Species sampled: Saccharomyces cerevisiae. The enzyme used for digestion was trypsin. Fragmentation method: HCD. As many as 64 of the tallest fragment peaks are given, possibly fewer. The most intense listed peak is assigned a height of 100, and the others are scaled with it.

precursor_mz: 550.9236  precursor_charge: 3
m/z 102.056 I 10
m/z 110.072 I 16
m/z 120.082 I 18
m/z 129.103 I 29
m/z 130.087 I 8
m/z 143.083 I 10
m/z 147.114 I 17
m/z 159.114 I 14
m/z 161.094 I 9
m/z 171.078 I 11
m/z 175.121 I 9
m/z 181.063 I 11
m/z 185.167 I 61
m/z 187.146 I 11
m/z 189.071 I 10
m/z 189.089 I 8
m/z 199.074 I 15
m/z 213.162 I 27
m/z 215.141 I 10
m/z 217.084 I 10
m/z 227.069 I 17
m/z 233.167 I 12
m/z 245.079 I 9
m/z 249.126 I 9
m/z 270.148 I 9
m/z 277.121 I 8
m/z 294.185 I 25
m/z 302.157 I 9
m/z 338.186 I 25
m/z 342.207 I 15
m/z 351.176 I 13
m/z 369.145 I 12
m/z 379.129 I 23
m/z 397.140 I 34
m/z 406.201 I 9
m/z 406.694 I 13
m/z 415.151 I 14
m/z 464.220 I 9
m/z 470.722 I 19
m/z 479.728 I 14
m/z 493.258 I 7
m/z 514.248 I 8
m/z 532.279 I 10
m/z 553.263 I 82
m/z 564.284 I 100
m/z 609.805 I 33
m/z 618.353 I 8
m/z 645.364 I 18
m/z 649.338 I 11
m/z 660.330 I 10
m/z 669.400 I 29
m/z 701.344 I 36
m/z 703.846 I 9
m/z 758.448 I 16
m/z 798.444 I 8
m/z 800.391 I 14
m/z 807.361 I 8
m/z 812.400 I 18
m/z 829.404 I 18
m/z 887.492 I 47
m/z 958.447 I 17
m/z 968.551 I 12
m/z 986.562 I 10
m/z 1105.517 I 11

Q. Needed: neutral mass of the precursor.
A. It comes to 1649.749 Da, via (m/z − 1.00728) × 3.

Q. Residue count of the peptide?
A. 13 residues.

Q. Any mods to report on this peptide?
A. None to report.

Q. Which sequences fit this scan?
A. EDSTLFEQHPEYR - near certain

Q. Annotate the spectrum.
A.
102.056  a1
110.072  imm. H
120.082  imm. F
161.094  internal-ST-CO
171.078  internal-ST-H2O
175.121  y1
187.146  internal-TL-CO
189.089  internal-ST
215.141  internal-TL
217.084  a2
227.069  b2-H2O
245.079  b2
249.126  internal-FE-CO
277.121  internal-FE
338.186  y2
351.176  y5 2+
406.201  y6-H2O 2+
406.694  y6-NH3 2+
415.151  b4-H2O
470.722  y7-H2O 2+
479.728  y7 2+
553.263  y8 2+
564.284  y4
609.805  y9 2+
660.330  y10 2+
701.344  y5
703.846  y11 2+
829.404  y6
958.447  y7
1105.517  y8